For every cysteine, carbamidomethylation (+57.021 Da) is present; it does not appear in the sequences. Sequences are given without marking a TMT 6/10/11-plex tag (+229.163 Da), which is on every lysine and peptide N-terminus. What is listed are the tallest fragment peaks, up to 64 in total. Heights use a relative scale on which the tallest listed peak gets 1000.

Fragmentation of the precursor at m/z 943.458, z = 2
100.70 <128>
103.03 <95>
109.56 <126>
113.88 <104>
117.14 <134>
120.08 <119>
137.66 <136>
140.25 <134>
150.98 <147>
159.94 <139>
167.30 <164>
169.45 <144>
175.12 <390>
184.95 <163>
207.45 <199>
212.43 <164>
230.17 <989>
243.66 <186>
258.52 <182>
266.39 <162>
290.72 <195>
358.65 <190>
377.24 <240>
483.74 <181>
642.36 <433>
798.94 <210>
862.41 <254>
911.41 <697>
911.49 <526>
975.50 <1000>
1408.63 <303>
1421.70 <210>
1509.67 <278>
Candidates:
  FTSACDLGGCTGALAR	90%
PTMs: only the fixed ones; Molecular formula: C75[13C]4H129N22[15N]O26S2; Cleavages seen: 4 of 15; Species: Felis catus; Measured neutral mass: 1884.901 Da
Interpreted peaks: {"120.08": "F immonium", "175.12": "y1", "230.17": "cleaved tag", "377.24": "b1", "911.41": "b6", "975.50": "y10", "1408.63": "y14", "1509.67": "y15"}

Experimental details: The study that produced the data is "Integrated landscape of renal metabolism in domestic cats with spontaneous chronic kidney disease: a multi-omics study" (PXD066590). Sample from Felis catus. Sample conditions: material: kidney cortex. Protease for the digest: trypsin. Analysis was carried out on Orbitrap Fusion Lumos.